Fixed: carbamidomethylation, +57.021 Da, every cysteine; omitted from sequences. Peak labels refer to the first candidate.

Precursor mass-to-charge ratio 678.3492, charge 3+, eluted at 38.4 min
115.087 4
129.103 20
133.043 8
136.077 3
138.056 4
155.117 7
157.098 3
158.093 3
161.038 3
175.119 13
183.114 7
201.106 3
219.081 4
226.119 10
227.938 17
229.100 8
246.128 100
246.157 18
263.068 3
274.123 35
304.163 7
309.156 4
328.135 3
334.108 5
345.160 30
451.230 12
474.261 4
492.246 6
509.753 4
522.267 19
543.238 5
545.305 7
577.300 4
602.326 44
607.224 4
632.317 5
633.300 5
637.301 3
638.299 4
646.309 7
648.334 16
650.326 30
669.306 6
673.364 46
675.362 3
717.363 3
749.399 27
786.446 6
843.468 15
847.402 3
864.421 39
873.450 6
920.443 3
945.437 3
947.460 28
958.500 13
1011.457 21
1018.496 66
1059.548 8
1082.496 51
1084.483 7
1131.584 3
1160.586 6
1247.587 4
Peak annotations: 129.103 a2 | 136.077 Imm-Y | 157.098 b2 | 158.093 y1-NH3 | 175.119 y1 | 246.157 y2 | 474.261 y4 | 492.246 int KYEA | 543.238 int PQTTD | 545.305 y5 | 577.300 b5 | 602.326 y6 | 648.334 b6 | 673.364 y7 | 786.446 y8 | 843.468 y9 | 873.450 b8 | 958.500 y10 | 1059.548 y11 | 1160.586 y12 | 1247.587 b12
First choice: GVKYEAPQTTDGLAGALDAR (secure)
Molecular formula: C87H141N25O31 | Calculated monoisotopic mass: 2032.0225 Da | Backbone bonds with an ion: 14 of 19 | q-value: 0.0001 | Source protein: Target of Myb1 membrane trafficking protein (Tom1, O88746) | Location: 383-402 | Residues the ladder does not order: G1-V2, K3-E5, P7-Q8, L17-D18
Probable second peptide in the scan: CLAM[+15.9949]DVQAFER (2+, m/z 678.31): 274.123 b2 | 304.163 y2 | 345.160 b3 | 451.230 y3 | 522.267 y4 | 607.224 b5 | 650.326 y5 | 749.399 y6 | 864.421 y7 | 1011.457 y8 | 1082.496 y9

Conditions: The study's record names Mus musculus and Heterocephalus glaber. Conditions of this sample: extract: in-gel tryptic digest. The proteins underwent trypsin digestion. These are HCD spectra acquired on Orbitrap Exploris 480.